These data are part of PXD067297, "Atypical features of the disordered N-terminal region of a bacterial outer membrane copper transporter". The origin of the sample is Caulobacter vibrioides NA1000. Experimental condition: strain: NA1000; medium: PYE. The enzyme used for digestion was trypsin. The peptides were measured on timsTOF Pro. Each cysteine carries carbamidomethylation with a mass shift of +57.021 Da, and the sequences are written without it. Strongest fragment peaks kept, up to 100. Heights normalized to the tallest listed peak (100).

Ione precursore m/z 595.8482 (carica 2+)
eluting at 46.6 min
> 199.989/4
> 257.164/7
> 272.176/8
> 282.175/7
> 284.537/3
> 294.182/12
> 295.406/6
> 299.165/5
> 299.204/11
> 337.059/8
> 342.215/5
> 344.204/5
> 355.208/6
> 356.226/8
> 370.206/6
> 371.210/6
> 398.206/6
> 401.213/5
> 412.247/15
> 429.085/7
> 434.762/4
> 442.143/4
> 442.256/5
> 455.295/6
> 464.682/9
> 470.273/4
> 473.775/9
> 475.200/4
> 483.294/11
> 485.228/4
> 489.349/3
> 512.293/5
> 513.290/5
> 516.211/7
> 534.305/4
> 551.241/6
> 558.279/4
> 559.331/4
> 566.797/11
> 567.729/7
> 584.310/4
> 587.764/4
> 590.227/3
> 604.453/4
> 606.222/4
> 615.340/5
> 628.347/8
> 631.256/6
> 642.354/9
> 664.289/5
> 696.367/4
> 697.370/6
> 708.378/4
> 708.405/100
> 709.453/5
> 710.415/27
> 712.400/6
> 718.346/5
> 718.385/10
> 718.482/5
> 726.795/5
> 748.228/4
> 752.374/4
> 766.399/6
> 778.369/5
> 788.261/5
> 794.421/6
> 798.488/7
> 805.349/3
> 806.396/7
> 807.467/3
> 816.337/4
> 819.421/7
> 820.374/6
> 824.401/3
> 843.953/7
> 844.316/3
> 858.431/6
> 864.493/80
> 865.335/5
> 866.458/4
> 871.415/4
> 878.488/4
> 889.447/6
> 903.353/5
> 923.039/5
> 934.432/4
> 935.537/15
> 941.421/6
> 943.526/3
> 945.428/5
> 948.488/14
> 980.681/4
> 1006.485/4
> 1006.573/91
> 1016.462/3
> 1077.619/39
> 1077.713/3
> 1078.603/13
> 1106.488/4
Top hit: IAAAGVPVFAFK, probability 0.99
Modifications: none
Elemental formula: C59H91N13O13
Theoretical neutral mass: 1189.6859 Da
Error: -3.4 ppm
Share of listed intensity explained: 41%
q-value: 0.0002
Taxon: Caulobacter vibrioides
Precursor neutral mass: 1189.682 Da
Order taken from the database: P7-V8, F9-A10, F11-K12
Identified fragments:
294.18 y2 +FK
512.29 y4 +FA
708.41 y6 +PV
807.47 y7 +V
864.49 y8 +G
935.54 y9 +A
1006.57 y10 +A
1077.62 y11 +A
483.29 b6
455.30 a6